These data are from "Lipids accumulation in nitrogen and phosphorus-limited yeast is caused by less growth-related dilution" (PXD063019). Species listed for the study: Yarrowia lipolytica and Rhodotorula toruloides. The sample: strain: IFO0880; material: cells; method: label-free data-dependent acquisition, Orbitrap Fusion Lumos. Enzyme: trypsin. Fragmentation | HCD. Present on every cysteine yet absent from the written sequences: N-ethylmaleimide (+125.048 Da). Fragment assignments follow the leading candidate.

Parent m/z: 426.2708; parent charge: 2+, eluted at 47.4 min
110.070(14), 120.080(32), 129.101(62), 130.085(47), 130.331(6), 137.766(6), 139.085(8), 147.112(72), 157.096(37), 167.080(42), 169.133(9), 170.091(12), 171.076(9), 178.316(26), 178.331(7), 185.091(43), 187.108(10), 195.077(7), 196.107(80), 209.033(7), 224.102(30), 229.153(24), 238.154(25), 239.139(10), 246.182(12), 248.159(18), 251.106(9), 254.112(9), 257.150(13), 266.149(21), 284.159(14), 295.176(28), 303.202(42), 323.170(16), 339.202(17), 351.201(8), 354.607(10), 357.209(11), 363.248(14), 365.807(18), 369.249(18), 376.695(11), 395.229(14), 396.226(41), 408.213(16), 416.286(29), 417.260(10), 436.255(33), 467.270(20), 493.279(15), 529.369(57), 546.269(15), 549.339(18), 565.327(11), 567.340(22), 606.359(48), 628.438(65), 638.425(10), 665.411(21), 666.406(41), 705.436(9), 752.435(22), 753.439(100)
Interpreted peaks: 147.112 y1; 246.182 y2; 303.202 y3; 416.286 y4; 529.369 y5; 628.438 y6; 363.248 y7^2; 224.102 b3; 323.170 b4; 436.255 b5; 549.339 b6; 606.359 b7; 129.101 y1-H2O; 130.085 y1-NH3; 229.153 y2-NH3; 196.107 a3; 295.176 a4; 266.149 int. S[-18.0106]PV
Peptide: GS[-18.0106]PVLIGVK
Confidence: probable
Elemental formula: C40H70N10O10
Calculated monoisotopic mass: 850.5276 Da
Precursor error: -0.7 ppm
Bonds covered: 7 of 8
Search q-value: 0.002
Neutral mass: 850.527 Da